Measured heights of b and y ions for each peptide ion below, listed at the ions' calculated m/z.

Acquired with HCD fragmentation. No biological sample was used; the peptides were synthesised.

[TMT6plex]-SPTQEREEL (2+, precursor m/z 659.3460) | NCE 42
-----
[132.102,15] (y(1))
[261.145,2] (y(2))
[317.202,100] (b(1))
[390.187,2] (y(3))
[414.255,2] (b(2))
[464.756,31] (b(6)^2)
[501.249,2] (y(8)^2)
[515.303,49] (b(3))
[529.277,20] (b(7)^2)
[546.288,31] (y(4))
[593.799,20] (b(8)^2)
[643.361,41] (b(4))
[675.331,7] (y(5))
[772.404,26] (b(5))
[803.389,8] (y(6))
[904.437,8] (y(7))
[1001.490,52] (y(8))
-----

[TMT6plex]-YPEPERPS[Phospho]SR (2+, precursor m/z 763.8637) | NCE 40
-----
[175.119,15] (y(1))
[262.151,8] (y(2))
[393.234,100] (b(1))
[501.266,12] (b(6)^2)
[619.329,39] (b(3))
[845.424,11] (b(5))
[908.399,5] (y(7))
[1001.525,4] (b(6))
[1134.494,10] (y(9))
-----

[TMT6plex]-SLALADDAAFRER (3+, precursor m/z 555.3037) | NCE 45
-----
[175.119,41] (y(1))
[230.635,2] (y(3)^2)
[304.162,14] (y(2))
[317.202,36] (b(1))
[339.688,5] (y(5)^2)
[375.206,43] (y(6)^2)
[430.286,55] (b(2))
[432.720,13] (y(7)^2)
[460.263,1] (y(3))
[501.323,100] (b(3))
[525.752,2] (y(9)^2)
[582.294,2] (y(10)^2)
[607.331,3] (y(4))
[614.407,35] (b(4))
[617.812,2] (y(11)^2)
[678.368,3] (y(5))
[685.445,6] (b(5))
[749.405,6] (y(6))
[800.472,8] (b(6))
[864.432,3] (y(7))
[915.498,10] (b(7))
[979.459,1] (y(8))
[986.536,1] (b(8))
[1050.496,2] (y(9))
-----

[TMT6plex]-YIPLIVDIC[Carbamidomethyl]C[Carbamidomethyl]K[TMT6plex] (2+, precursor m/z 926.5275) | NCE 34
-----
[376.276,8] (y(1))
[393.234,77] (b(1))
[506.318,100] (b(2))
[536.306,7] (y(2))
[603.370,2] (b(3))
[673.872,4] (y(9)^2)
[696.337,14] (y(3))
[716.454,9] (b(4))
[730.414,3] (y(10)^2)
[809.421,20] (y(4))
[829.539,9] (b(5))
[924.448,13] (y(5))
[928.607,4] (b(6))
[1023.516,12] (y(6))
[1043.634,7] (b(7))
[1136.600,5] (y(7))
[1156.718,2] (b(8))
[1249.685,2] (y(8))
[1346.737,38] (y(9))
[1459.821,4] (y(10))
-----

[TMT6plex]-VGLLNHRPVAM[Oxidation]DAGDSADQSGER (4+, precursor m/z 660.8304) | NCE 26
-----
[175.119,7] (y(1))
[288.640,2] (y(5)^2)
[304.162,2] (y(2))
[346.154,3] (y(6)^2)
[361.183,10] (y(3))
[381.672,3] (y(7)^2)
[425.188,9] (y(8)^2)
[429.601,2] (b(10)^3)
[448.215,24] (y(4))
[478.613,12] (b(11)^3)
[482.702,3] (y(9)^2)
[499.344,3] (b(3))
[510.319,10] (b(7)^2)
[511.213,3] (y(10)^2)
[516.955,100] (b(12)^3)
[540.634,60] (b(13)^3)
[546.731,3] (y(11)^2)
[559.642,19] (b(14)^3)
[576.274,21] (y(5))
[597.984,71] (b(15)^3)
[608.380,7] (b(9)^2)
[612.428,3] (b(4))
[626.995,34] (b(16)^3)
[643.898,10] (b(10)^2)
[650.674,5] (b(17)^3)
[689.016,22] (b(18)^3)
[691.301,53] (y(6))
[717.416,9] (b(11)^2)
[726.471,2] (b(5))
[731.702,9] (b(19)^3)
[760.713,3] (b(20)^3)
[762.338,31] (y(7))
[774.930,43] (b(12)^2)
[810.448,22] (b(13)^2)
[838.959,17] (b(14)^2)
[849.370,31] (y(8))
[896.472,28] (b(15)^2)
[939.988,9] (b(16)^2)
[964.397,14] (y(9))
[975.507,7] (b(17)^2)
[1021.418,50] (y(10))
[1033.020,5] (b(18)^2)
[1092.455,3] (y(11))
[1207.482,2] (y(12))
-----

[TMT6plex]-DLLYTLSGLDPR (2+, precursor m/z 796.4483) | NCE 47
-----
[175.119,58] (y(1))
[272.172,100] (y(2))
[345.197,44] (b(1))
[458.281,22] (b(2))
[571.365,13] (b(3))
[734.429,4] (b(4))
[835.476,2] (b(5))
-----

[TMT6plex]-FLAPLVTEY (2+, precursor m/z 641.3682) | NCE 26
-----
[182.081,7] (y(1))
[311.124,5] (y(2))
[377.239,2] (b(1))
[412.171,12] (y(3))
[490.323,5] (b(2))
[511.240,2] (y(4))
[561.360,56] (b(3))
[658.413,2] (b(4))
[721.377,3] (y(6))
[771.497,100] (b(5))
[870.565,79] (b(6))
[971.613,29] (b(7))
[1100.655,8] (b(8))
-----

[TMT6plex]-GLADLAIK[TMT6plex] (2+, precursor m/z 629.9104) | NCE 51
-----
[287.192,45] (b(1))
[376.276,24] (y(1))
[400.276,25] (b(2))
[471.313,13] (b(3))
[489.360,9] (y(2))
[560.397,6] (y(3))
[586.340,100] (b(4))
[673.481,3] (y(4))
[699.424,16] (b(5))
[770.461,6] (b(6))
-----

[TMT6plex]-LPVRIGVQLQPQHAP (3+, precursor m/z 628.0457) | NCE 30
-----
[116.071,5] (y(1))
[187.108,9] (y(2))
[324.167,5] (y(3))
[343.254,7] (b(1))
[348.242,2] (b(4)^2)
[482.829,2] (b(7)^2)
[546.858,9] (b(8)^2)
[549.278,2] (y(5))
[603.400,9] (b(9)^2)
[667.430,70] (b(10)^2)
[715.956,2] (b(11)^2)
[770.441,2] (y(14)^2)
[779.985,100] (b(12)^2)
[848.515,10] (b(13)^2)
[884.033,2] (b(14)^2)
-----